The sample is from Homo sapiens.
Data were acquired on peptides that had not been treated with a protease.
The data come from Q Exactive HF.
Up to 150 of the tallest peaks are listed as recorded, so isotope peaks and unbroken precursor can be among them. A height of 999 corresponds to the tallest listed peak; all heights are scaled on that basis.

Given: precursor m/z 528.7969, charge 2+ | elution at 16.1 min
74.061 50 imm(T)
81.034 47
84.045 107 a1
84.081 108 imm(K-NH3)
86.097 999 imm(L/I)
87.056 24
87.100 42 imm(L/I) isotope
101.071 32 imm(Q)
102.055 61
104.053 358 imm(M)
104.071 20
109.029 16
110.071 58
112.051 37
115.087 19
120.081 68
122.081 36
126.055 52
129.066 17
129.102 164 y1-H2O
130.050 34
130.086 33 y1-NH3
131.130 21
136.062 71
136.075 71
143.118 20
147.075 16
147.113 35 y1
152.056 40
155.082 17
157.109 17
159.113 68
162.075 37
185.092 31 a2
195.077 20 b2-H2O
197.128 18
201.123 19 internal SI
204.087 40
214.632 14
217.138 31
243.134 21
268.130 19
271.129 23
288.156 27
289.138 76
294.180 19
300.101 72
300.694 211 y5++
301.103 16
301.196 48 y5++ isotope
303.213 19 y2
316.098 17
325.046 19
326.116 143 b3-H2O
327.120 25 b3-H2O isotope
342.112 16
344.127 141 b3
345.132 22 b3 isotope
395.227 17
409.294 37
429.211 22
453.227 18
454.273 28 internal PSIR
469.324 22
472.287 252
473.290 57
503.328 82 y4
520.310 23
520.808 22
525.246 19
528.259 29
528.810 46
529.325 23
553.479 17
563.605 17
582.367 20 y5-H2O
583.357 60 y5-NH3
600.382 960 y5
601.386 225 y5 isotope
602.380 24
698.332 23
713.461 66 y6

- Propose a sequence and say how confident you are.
  [-17.0265]-QTMLPSIRK
Match confidence: 98%

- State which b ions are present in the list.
  b3.

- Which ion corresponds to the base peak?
  The ion imm(L/I) accounts for m/z 86.097: the immonium ion of leucine or isoleucine.

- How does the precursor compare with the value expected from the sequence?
  The error is -0.5 ppm relative to the theoretical m/z of 528.7972.

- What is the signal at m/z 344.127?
  Identity of m/z 344.127: b3 - the first 3 residues (QTM), charge 1+.